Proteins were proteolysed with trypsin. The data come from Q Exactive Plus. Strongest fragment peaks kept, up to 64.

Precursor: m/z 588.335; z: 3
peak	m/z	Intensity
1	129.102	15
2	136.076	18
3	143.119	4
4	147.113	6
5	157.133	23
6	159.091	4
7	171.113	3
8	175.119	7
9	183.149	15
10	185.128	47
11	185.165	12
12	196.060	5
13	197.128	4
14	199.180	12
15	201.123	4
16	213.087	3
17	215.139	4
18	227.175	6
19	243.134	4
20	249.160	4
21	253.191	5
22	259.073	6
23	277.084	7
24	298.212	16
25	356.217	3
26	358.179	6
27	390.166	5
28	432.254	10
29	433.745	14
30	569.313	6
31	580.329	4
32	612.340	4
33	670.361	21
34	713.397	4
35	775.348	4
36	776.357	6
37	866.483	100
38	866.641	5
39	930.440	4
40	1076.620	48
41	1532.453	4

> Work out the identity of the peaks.
mz,ion
175.119,y1 +R
432.254,y4 +SAV
569.313,y5 +H
670.361,y6 +T
866.483,y8 +PV
433.745,y8²⁺
1076.620,y10 +PL
185.128,b2 +IA
298.212,b3 +L
157.133,a2
143.119,AV-CO internal
171.113,AV internal
197.128,PV internal
199.180,LL-CO internal
201.123,VT internal
215.139,LE-CO internal
227.175,LL internal
243.134,LE internal
259.073,EM[+15.9949]-H2O internal
277.084,EM[+15.9949] internal
356.217,LLE internal
358.179,M[+15.9949]PL internal
390.166,LEM[+15.9949] internal

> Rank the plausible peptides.
IALLEM[+15.9949]PLPVTHSAVR
Match probability: 0.99

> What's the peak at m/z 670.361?
The signal at m/z 670.361 is annotated y6: the last 6 residues (THSAVR), charge 1+.